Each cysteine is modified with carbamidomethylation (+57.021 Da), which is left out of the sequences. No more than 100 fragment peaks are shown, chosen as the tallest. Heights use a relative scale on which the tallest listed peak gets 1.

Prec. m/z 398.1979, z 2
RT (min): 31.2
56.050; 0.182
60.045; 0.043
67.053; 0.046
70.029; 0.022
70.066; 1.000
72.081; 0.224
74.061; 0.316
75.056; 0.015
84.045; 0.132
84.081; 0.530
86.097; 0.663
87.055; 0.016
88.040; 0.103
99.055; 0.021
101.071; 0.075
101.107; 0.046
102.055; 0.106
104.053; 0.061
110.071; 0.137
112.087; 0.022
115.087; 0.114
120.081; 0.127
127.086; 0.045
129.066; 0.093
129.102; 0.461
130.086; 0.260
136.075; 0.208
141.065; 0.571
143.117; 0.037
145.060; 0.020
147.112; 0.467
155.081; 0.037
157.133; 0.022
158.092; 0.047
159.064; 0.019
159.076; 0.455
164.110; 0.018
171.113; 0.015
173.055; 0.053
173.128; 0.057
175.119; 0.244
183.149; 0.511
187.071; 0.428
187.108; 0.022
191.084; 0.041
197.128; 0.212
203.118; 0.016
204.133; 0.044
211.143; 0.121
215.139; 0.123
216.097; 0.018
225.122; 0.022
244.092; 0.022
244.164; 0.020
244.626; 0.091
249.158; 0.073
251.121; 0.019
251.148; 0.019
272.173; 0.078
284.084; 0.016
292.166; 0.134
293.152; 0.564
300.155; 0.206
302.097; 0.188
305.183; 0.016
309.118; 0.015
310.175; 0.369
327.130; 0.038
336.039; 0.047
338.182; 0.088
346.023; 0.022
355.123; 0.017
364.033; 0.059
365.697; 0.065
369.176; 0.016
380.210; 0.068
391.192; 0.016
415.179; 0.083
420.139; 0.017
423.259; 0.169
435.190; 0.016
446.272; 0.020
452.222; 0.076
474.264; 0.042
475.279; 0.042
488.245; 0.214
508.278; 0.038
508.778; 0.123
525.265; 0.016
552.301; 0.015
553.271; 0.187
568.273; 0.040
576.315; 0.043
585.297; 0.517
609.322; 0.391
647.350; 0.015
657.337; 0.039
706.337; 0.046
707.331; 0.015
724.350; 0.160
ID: ADGELYK (secure)
Modified residues: none; Formula: C35H54N8O13; Error: +0.3 ppm; Backbone bonds with an ion: 6 of 6; Observed mass: 794.381 Da
Peak annotations: 86.097 = Imm-L/I, 293.152 = y2-NH3, 84.081 = Imm-K-NH3, 147.112 = y1, 129.102 = y1-H2O, 159.076 = a2, 187.071 = b2, 609.322 = y5, 310.175 = y2, 130.086 = y1-NH3, 136.075 = Imm-Y, 300.155 = GEL internal, 302.097 = DGE internal, 423.259 = y3, 724.350 = y6, 292.166 = y2-H2O, 84.045 = Imm-E-H2O, 102.055 = Imm-E, 88.040 = Imm-D, 415.179 = DGEL internal, 706.337 = y6-H2O, 101.107 = Imm-K, 244.092 = b3, 216.097 = a3, 355.123 = b4-H2O, 284.084 = DGE-H2O internal, 552.301 = y4

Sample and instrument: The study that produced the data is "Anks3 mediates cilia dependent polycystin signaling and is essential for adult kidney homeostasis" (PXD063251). Source organism: Mus musculus. Conditions of this sample: strain: Pkd1 flox/flox; Pax8rtTA; TetOCre; material: primary kidney cell culture; extract: anti-Anks3 immunoprecipitate, 75 kDa gel band. Proteolysis: trypsin. Tandem mass spectra were obtained on Q Exactive Plus.